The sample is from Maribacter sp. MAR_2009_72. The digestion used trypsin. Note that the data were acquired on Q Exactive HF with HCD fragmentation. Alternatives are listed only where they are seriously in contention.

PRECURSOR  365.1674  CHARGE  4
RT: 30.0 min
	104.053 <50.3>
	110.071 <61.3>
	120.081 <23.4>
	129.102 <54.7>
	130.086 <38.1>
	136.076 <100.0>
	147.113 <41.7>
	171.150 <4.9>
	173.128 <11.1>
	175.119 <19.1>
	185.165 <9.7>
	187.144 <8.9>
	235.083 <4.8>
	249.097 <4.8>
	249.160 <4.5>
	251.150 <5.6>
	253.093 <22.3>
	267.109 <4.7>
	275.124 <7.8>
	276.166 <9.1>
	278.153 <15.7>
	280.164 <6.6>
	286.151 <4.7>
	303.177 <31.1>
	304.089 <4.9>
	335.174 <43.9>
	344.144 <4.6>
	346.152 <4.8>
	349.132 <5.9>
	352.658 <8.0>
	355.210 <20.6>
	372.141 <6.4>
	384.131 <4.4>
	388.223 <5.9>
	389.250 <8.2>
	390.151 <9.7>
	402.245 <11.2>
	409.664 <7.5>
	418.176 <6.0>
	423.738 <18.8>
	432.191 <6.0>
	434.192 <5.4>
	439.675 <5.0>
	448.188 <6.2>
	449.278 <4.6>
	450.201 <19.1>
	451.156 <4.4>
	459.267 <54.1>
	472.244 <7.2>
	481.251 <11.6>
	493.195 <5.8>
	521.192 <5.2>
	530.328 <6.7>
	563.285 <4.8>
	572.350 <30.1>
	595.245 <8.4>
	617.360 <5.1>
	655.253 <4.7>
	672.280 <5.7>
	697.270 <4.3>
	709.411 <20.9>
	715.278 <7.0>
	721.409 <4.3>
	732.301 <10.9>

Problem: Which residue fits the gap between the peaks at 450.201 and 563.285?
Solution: Spacing 113.084 -> leucine or isoleucine (L/I), residue mass 113.084.

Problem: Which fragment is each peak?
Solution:
m/z 104.053: imm(M)
m/z 110.071: imm(H)
m/z 129.102: y1-H2O
m/z 130.086: y1-NH3
m/z 136.076: imm(Y)
m/z 147.113: y1
m/z 249.097: internal-EH-H2O
m/z 267.109: internal-EH
m/z 278.153: y2
m/z 335.174: y3
m/z 432.191: y4-H2O
m/z 439.675: b7-NH3^2
m/z 448.188: b7^2
m/z 450.201: y4
m/z 563.285: y5
m/z 595.245: b5
m/z 715.278: b6-NH3
m/z 732.301: b6

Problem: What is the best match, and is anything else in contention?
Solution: DNHVEHYLN[Deamidated]GMK (prob. 99%)

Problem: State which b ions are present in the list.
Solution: b5, b6 and b7.